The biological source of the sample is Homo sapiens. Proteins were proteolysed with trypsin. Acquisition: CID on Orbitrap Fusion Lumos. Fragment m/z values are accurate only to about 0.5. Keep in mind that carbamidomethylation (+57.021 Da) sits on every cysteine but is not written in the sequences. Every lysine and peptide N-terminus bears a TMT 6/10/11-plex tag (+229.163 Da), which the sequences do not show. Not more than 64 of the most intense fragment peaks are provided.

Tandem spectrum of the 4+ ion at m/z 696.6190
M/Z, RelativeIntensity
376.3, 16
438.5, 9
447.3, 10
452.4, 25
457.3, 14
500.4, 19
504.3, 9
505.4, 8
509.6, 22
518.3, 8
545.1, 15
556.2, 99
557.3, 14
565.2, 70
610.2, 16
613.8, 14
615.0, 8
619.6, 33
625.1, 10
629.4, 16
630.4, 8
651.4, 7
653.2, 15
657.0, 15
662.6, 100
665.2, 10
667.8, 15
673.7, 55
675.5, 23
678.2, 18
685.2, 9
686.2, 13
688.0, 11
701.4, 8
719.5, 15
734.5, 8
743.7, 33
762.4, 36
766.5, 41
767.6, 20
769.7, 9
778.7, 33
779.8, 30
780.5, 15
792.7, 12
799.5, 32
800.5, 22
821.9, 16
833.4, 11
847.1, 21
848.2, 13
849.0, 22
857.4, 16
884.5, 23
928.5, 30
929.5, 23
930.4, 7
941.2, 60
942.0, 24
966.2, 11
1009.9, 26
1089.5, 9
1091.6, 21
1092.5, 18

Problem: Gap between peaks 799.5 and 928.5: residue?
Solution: Measured gap 129.0 versus residue mass 129.0: a match to glutamate (E).

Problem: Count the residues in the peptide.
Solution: A total of 23 residues.

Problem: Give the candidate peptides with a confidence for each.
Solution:
#1 GGLVPLHNACSYGHYEVAELLVR: 0.99

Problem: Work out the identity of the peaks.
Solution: 662.6: b16^3, 565.2: b14^3, 941.2: y16^2, 673.7: y17^3, 766.5: b6, 762.4: b19^3, 743.7: y19^3, 778.7: b13^2, 619.6: b15^3, 799.5: y7, 928.5: y8, 452.4: b7^2, 929.5: y8 M+1, 509.6: b8^2, 1091.6: y9, 847.1: b14^2, 767.6: b6 M+1, 500.4: y4, 1092.5: y9 M+1, 629.4: y5, 545.1: b9^2, 457.3: b3, 630.4: y5 M+1

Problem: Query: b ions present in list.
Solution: b3, b6, b7, b8, b9, b13, b14, b15, b16 and b19.